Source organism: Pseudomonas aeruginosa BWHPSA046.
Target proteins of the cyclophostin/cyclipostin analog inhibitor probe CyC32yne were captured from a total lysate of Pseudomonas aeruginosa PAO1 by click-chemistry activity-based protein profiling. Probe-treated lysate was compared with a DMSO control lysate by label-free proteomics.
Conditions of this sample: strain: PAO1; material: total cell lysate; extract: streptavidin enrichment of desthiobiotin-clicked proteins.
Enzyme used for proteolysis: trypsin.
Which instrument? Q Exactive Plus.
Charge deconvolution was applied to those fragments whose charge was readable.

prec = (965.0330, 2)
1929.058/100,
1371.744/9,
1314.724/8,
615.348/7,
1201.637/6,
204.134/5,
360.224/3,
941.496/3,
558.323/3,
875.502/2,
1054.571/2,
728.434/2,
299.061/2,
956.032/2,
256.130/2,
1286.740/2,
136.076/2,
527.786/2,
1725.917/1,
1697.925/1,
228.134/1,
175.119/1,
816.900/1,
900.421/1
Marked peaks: y2 at 204.13; y4 at 360.22; y6 at 558.32; y7 at 615.35; y8 at 728.43; y9 at 875.50; b9 at 941.50; b10 at 1054.57; b10²⁺ at 527.79; b11 at 1201.64; b12 at 1314.72; b13 at 1371.74; b17 at 1725.92; precursor-H2O²⁺ at 956.03; precursor at 1929.06; int(GPT) at 256.13
Potential peptides:
1) (pyro)-QGSRPIATFLFLGPTGVGK, probability 0.90
Modified residues: cyclisation to pyroglutamate on the N-terminus
Elemental formula: C90H141N23O24
Precursor error: -0.3 ppm
Cleavages seen: 7 of 18
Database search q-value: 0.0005
Order not fixed by the main ion series: Q1-F9, P14-T15, G16-V17, G18-K19